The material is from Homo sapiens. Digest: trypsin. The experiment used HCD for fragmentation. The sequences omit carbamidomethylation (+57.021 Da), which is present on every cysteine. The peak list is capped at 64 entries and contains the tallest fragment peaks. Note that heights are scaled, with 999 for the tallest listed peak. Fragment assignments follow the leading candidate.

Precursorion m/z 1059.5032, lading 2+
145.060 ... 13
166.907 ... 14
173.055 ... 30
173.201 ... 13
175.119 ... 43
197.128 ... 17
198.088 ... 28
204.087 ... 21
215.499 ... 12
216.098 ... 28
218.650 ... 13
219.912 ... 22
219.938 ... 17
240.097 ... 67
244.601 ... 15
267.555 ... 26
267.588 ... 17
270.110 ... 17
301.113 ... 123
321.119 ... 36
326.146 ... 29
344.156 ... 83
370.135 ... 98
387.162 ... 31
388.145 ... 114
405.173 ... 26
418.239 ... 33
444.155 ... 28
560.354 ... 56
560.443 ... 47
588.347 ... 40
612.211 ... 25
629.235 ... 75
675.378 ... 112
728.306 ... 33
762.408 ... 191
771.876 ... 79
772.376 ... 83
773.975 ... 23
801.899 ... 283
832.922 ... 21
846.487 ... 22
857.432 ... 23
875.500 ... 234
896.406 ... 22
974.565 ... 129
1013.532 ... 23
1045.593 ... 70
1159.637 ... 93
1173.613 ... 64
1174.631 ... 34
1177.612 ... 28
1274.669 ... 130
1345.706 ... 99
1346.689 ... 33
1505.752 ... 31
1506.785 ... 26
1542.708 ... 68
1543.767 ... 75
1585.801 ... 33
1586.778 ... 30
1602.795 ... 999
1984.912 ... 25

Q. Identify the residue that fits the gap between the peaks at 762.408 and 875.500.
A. Gap 113.092: leucine or isoleucine (L/I), residue mass 113.084.

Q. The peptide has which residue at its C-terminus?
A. R = arginine.

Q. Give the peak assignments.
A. a1 (145.060); b1 (173.055); y1 (175.119); internal QS-H2O (198.088); internal QS (216.098); b2 (301.113); internal QSQ-H2O (326.146); internal QSQ (344.156); b3-H2O (370.135); b3 (388.145); y4 (418.239); internal PCAD (444.155); y6 (588.347); internal PCADNA (629.235); y7 (675.378); y8 (762.408); y16(2+) (801.899); y9 (875.500); y10 (974.565); y11 (1045.593); y12 (1159.637); y13 (1274.669); y14 (1345.706); y15 (1505.752); y16 (1602.795)

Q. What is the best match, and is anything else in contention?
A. (+43.01)-EQSQPCADNAVLSSGLTAAR
Reliability: 0.99

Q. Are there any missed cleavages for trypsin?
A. No site was missed.

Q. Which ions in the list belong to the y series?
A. y1, y4, y6, y7, y8, y9, y10, y11, y12, y13, y14, y15 and y16.

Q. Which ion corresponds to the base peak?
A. Peak m/z 1602.795 -> y16: the last 16 residues (PCADNAVLSSGLTAAR), charge 1+.